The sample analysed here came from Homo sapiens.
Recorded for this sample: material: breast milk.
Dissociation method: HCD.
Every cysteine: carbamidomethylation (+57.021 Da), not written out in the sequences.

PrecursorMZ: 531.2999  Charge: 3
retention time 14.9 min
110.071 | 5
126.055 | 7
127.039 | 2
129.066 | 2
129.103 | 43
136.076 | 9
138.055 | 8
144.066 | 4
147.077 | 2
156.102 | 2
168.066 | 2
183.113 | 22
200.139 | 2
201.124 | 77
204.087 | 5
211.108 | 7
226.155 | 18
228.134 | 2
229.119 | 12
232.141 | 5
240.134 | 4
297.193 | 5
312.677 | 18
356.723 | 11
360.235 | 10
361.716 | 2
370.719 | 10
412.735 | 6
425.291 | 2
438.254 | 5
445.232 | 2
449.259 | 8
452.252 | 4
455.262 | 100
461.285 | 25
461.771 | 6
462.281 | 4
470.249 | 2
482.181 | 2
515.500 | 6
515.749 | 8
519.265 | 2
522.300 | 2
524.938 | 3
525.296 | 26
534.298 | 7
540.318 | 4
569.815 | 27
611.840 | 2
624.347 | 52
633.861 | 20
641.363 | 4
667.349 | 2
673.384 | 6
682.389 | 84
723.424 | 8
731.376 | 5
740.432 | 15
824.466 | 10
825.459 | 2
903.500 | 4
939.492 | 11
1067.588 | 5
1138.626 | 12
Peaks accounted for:
232.141 y2+
360.235 y3+
461.285 y4+
624.347 y5+
312.677 y5++
723.424 y6+
824.466 y7+
412.735 y7++
939.492 y8+
470.249 y8++
1067.588 y9+
534.298 y9++
1138.626 y10+
569.815 y10++
633.861 y11++
682.389 y12++
455.262 y12+++
229.119 b2+
673.384 y12-H2O++
211.108 b2-H2O+
201.124 a2+
200.139 int(KA)
226.155 int(PK)
297.193 int(PKA)
540.318 int(PKAKD)
641.363 int(PKAKDT)
136.076 Y immonium
Top candidate: EVPKAKDTVYTKGR (prob. 0.99)
PTMs: none
Elemental formula: C70H118N20O22
Monoisotopic mass: 1590.8730 Da
Precursor error: +3.1 ppm
Protein match: Beta-casein (CSN2, P05814)
Order taken from the database: E1-V2, G13-R14